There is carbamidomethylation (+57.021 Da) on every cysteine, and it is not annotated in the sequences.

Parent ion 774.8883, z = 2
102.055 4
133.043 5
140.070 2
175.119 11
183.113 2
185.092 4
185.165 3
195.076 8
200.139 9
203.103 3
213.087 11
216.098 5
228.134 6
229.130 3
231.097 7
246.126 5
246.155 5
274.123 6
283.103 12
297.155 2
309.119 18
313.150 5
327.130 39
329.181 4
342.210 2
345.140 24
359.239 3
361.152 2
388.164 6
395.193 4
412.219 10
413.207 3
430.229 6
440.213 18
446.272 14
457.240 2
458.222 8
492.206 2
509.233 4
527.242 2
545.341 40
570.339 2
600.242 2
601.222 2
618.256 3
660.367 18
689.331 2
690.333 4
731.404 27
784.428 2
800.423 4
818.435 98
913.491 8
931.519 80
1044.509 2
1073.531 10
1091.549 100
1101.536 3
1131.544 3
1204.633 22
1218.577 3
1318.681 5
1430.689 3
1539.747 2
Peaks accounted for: 175.119 = y1 +R | 246.155 = y2 +A | 359.239 = y3 +L | 446.272 = y4 +S | 545.341 = y5 +V | 660.367 = y6 +D | 731.404 = y7 +A | 818.435 = y8 +S | 931.519 = y9 +L | 1091.549 = y10 +C | 1204.633 = y11 +L | 1318.681 = y12 +N | 231.097 = b2 +ET | 345.140 = b3 +N | 458.222 = b4 +L | 618.256 = b5 +C | 229.130 = y2-17 | 342.210 = y3-17 | 800.423 = y8-18 | 1073.531 = y10-18 | 213.087 = b2-18 | 327.130 = b3-18 | 440.213 = b4-18 | 600.242 = b5-18 | 601.222 = b5-17 | 102.055 = a1 | 203.103 = a2 | 430.229 = a4 | 200.139 = internal NL-28 | 216.098 = internal TN | 228.134 = internal NL | 246.126 = internal LC-28 | 274.123 = internal LC | 329.181 = internal TNL | 361.152 = internal CLS | 388.164 = internal NLC | 133.043 = Imm-C(cam)
First choice: ETNLCLSADVSLAR, 0.99
PTMs: only the fixed ones
Monoisotopic mass: 1547.7614 Da
Precursor mass error: +0.4 ppm
Explained intensity: 84%
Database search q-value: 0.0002

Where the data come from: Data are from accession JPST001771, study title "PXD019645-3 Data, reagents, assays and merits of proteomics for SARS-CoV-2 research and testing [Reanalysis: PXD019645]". Recorded for this sample: material: cells. Protein cleavage by trypsin. Tandem mass spectra were obtained on Orbitrap Fusion Lumos.